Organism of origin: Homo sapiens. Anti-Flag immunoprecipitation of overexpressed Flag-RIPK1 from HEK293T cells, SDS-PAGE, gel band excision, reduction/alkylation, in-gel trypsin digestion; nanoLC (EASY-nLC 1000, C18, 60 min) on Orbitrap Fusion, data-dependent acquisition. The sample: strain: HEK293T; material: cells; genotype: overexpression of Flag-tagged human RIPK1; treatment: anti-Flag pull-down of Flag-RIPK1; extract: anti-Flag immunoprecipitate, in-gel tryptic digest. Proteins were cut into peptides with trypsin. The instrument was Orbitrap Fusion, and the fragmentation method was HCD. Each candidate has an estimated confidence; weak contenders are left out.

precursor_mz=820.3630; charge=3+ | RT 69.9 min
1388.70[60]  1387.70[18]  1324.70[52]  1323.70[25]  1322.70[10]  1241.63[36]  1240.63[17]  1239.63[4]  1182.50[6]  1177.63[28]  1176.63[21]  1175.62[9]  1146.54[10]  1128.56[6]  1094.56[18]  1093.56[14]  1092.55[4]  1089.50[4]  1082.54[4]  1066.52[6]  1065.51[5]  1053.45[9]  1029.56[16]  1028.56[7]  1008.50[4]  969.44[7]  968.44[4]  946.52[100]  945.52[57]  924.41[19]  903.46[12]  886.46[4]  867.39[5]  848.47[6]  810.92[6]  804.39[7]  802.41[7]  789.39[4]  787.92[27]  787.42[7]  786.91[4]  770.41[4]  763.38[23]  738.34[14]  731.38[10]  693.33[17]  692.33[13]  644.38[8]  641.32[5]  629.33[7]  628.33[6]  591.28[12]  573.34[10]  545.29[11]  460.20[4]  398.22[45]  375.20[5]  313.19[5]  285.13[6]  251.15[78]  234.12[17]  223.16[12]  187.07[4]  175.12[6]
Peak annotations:
375.20: y3+ +ARE
591.28: y5+ +SE
738.34: y6+ +F
867.39: y7+ +E
924.41: y8+ +G
1053.45: y9+ +E
1182.50: y10+ +E
641.32: b5+
804.39: b6+ +Y
903.46: b7+ +V
1146.54: b10+ +GEG
Peptide call: AFVHWYVGEGMEEGEFSEARE (0.90)
Modifications: none; Molecular formula: C110H151N27O36S; Precursor error: +5.5 ppm; Termini: one end was not made by the enzyme